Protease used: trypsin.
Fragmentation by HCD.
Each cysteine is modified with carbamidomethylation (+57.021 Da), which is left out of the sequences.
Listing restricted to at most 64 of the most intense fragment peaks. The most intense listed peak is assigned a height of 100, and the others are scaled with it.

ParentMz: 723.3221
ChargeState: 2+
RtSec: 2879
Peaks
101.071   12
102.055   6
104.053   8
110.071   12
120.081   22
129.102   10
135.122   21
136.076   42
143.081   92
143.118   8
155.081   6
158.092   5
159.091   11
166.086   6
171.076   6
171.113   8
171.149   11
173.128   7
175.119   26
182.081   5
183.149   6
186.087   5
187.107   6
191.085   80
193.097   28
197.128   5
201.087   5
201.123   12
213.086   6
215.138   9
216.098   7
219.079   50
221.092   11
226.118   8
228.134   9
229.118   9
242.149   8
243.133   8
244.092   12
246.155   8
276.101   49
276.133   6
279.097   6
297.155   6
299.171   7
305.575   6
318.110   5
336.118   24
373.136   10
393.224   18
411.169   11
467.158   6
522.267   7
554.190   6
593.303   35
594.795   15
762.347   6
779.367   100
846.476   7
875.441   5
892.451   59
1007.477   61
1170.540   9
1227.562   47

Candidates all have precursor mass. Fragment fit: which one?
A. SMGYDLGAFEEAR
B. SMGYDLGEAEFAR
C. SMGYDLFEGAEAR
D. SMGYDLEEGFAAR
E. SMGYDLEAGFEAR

SMGYDLGEAEFAR, option B. b and y ions matched to peaks: 10 for A, 13 for B, 10 for C, 10 for D and 11 for E.

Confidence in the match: 99%
Assignments: immonium E (102.055), immonium M (104.053), immonium F (120.081), immonium Y (136.076), LG-28 internal (143.118), y1-17 (158.092), LG internal (171.113), y1 (175.119), a2 (191.085), GY-28 internal (193.097), EA internal (201.087), DL-28 internal (201.123), b2 (219.079), GY internal (221.092), DL internal (229.118), y2 (246.155), b3 (276.101), YD internal (279.097), GYD internal (336.118), y3 (393.224), MGYD internal (467.158), y4 (522.267), b5 (554.190), y5 (593.303), y7-17 (762.347), y7 (779.367), y8 (892.451), y9 (1007.477), y10 (1170.540), y11 (1227.562)